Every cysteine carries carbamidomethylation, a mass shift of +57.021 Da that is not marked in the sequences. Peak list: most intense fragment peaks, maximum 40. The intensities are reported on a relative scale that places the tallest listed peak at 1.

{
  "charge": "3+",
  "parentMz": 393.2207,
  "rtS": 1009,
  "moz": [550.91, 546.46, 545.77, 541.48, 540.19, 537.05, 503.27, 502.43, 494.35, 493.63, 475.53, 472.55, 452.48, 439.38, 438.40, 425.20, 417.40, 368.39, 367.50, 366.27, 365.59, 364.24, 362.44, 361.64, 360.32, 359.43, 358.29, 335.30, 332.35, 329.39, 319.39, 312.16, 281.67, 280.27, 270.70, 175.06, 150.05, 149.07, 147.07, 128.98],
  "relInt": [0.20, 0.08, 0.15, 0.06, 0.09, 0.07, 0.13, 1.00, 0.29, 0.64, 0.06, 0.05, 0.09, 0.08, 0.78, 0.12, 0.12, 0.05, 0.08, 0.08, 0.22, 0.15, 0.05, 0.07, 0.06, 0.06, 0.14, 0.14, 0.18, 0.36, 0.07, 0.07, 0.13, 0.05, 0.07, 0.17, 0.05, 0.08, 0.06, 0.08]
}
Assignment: SSQLVTHLHR
How sure: secure, 99%
Theoretical neutral mass: 1176.6364 Da | Precursor error: +3.3 ppm | Share of listed intensity explained: 43% | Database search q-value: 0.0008 | Protein's organism: Homo sapiens | Neutral mass: 1176.640 Da | Residues the ladder does not order: S2-Q3, L4-V5, H9-R10
Fragment annotation: a2 at 147.07, y1 or b2 at 175.06, y4^2+ at 281.67, y2 at 312.16, y5^2+ at 332.35, b9^3+ or y8^3+ at 335.30, y3 at 425.20, y7^2+ at 438.40, y8^2+ or b9^2+ at 502.43, y9^2+ at 545.77

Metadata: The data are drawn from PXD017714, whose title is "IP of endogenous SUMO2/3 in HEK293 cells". The sample was prepared from Homo sapiens. Experimental condition: strain: HEK293 Flp-In T-REx; material: cells; genotype: tetracycline-inducible BirA*-glucocorticoid receptor (wild type GR); treatment: vehicle (ethanol); time: 2 h; temperature: 37 °C (no heat shock); extract: SUMO2/3 immunoprecipitation. The protein sample was treated with trypsin for digestion. Instrument = LTQ Orbitrap Elite; fragmentation = CID. Expect fragment mass errors of up to 0.5 m/z.